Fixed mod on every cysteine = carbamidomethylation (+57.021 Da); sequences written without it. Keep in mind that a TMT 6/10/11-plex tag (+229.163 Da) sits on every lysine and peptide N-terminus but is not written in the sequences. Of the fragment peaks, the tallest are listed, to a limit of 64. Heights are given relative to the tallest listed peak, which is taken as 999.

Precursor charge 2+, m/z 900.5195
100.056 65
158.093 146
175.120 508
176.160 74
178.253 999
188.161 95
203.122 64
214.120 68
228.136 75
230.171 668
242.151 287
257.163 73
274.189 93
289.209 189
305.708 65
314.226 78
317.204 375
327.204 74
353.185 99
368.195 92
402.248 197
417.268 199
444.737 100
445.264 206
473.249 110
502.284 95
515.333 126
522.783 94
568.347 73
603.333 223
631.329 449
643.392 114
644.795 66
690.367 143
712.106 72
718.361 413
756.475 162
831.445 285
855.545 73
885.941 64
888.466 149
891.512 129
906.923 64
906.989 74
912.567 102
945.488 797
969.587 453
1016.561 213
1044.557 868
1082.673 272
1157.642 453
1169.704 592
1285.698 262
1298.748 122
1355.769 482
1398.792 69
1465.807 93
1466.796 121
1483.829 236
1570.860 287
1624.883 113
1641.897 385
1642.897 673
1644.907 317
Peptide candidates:
1. SQGESLGGVLQIQVR - very strong, 99%
Mods: only the fixed ones | Molecular formula: C74[13C]4H135N22[15N]O25 | Theoretical neutral mass: 1799.0104 Da | Error: +7.8 ppm | Intensity explained: 72% | Bond coverage: 14 of 14 | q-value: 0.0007 | Protein: Chorismate synthase (aroC, B8FQ92) | Precursor neutral mass: 1799.024 Da
Annotated peaks: 158.093 y1-NH3, 175.120 y1, 214.120 internal GGV, 228.136 internal QV, 230.171 intact tag, 242.151 internal LQ, 257.163 y2-NH3, 274.189 y2, 289.209 a1, 317.204 b1, 327.204 internal LGGV, 402.248 y3, 417.268 a2, 445.264 b2, 502.284 b3, 515.333 y4, 603.333 a4, 631.329 b4, 643.392 y5, 690.367 a5, 718.361 b5, 756.475 y6, 831.445 b6, 855.545 y7, 888.466 b7, 891.512 precursor-H2O^2, 912.567 y8, 945.488 b8, 969.587 y9, 1016.561 a9, 1044.557 b9, 1082.673 y10, 1157.642 b10, 1169.704 y11, 1285.698 b11, 1298.748 y12, 1355.769 y13, 1398.792 b12, 1465.807 y14-H2O, 1466.796 y14-NH3, 1483.829 y14

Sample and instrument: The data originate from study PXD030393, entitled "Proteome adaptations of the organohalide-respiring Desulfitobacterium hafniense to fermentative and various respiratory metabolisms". organism=Desulfitobacterium hafniense DCB-2. Sample conditions: strain: DCB-2; material: cells; extract: OFF-Gel peptide fraction; fraction: 08. Proteolytic enzyme: trypsin. Measured on Orbitrap Fusion Lumos (HCD).